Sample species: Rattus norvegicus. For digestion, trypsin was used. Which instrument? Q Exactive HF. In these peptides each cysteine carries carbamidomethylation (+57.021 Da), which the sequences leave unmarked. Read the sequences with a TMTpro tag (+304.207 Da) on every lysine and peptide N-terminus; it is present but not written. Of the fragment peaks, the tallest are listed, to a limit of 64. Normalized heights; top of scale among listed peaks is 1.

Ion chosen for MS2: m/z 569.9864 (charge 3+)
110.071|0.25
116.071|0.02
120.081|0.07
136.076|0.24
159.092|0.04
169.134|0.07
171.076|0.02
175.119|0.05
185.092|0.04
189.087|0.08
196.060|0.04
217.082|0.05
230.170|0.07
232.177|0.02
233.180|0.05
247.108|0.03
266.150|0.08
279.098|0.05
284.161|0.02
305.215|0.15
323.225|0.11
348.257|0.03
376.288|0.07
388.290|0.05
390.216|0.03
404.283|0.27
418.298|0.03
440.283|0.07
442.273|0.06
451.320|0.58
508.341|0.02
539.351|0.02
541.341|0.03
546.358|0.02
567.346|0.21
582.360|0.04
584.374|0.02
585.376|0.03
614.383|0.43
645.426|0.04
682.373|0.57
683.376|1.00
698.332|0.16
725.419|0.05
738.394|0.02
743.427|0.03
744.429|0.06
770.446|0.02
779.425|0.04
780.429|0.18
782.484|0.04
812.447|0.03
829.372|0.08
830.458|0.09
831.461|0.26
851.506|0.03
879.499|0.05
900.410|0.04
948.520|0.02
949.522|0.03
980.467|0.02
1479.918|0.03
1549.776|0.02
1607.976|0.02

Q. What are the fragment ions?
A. {"451.320": "y1", "682.373": "b3", "614.383": "y2", "404.283": "b1", "136.076": "immonium Y", "567.346": "b2", "305.215": "intact tag", "830.458": "y4", "266.150": "internal PVS-H2O", "189.087": "internal SE-CO", "376.288": "a1", "217.082": "internal SE", "279.098": "internal YD", "725.419": "y3-H2O", "779.425": "b4", "743.427": "y3", "812.447": "y4-H2O", "539.351": "a2", "284.161": "internal PVS"}

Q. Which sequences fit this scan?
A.
1. VYDPVSEYK, probability 99%

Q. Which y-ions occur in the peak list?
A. y1, y2, y3 and y4.

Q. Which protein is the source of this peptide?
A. phosphatidylinositol-3,5-bisphosphate 3-phosphatase (Mtmr1, A0A8I5Y1D5), residues 253 to 261.